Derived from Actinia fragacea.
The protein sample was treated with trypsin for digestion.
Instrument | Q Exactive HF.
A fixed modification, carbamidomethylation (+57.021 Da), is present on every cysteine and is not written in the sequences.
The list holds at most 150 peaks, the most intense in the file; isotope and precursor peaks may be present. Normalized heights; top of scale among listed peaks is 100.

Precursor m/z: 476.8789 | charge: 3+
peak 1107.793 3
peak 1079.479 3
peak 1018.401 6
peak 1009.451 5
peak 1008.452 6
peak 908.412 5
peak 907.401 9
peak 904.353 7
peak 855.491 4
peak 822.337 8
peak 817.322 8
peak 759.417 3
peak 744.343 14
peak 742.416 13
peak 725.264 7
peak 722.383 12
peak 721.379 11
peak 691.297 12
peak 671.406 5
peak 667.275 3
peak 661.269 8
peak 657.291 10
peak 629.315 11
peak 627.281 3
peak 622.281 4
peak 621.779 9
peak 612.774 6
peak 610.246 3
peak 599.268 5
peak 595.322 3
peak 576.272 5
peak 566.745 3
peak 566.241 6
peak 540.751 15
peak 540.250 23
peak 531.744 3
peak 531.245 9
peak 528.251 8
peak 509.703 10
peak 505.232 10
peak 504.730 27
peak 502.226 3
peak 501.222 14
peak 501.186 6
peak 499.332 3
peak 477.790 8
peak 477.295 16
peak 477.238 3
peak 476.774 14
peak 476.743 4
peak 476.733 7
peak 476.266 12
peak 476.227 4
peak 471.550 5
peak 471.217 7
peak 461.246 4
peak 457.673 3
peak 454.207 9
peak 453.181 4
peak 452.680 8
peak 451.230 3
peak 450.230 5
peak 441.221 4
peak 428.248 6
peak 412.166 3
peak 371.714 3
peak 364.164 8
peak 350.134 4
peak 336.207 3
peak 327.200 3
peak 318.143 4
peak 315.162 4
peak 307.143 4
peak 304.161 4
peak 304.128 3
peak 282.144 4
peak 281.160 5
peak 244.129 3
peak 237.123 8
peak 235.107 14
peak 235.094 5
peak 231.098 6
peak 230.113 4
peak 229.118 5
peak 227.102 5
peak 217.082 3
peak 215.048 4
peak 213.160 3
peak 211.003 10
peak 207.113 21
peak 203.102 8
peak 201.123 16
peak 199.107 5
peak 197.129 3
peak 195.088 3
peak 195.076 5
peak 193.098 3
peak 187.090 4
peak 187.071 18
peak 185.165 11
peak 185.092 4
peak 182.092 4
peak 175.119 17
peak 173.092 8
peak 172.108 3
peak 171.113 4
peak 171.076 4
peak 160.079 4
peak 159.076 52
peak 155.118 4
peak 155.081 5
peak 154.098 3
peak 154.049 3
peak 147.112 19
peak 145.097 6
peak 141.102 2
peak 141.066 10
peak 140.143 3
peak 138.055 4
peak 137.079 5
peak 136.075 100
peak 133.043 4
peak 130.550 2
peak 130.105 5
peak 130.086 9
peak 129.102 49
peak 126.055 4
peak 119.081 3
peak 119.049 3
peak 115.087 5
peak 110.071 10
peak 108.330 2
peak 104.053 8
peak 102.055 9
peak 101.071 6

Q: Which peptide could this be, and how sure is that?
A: DAYATYDKHGCK (prob. 0.99)

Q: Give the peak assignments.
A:
imm. H: 110.071
y1-18: 129.102
y1-17: 130.086
y1-18 isotope: 130.105
imm. C(cam): 133.043
imm. Y: 136.075
imm. Y isotope: 137.079
internal AT-28: 145.097
y1: 147.112
internal AT-18: 155.081
a2: 159.076
a2 isotope: 160.079
internal AT: 173.092
b2: 187.071
internal HG: 195.088
internal AY-28: 207.113
internal AY: 235.107
internal DK: 244.129
y2: 307.143
y5^2: 315.162
b3: 350.134
y3: 364.164
y7^2: 454.207
y4: 501.222
y4 isotope: 502.226
y8^2: 504.730
y8^2 isotope: 505.232
y9-18^2: 531.245
y9-18^2 isotope: 531.744
y9^2: 540.250
y9^2 isotope: 540.751
y10-18^2: 612.774
y10^2: 621.779
y10^2 isotope: 622.281
y5: 629.315
b6-18: 667.275
y6: 744.343
y7: 907.401
y7 isotope: 908.412
y8: 1008.452
y8 isotope: 1009.451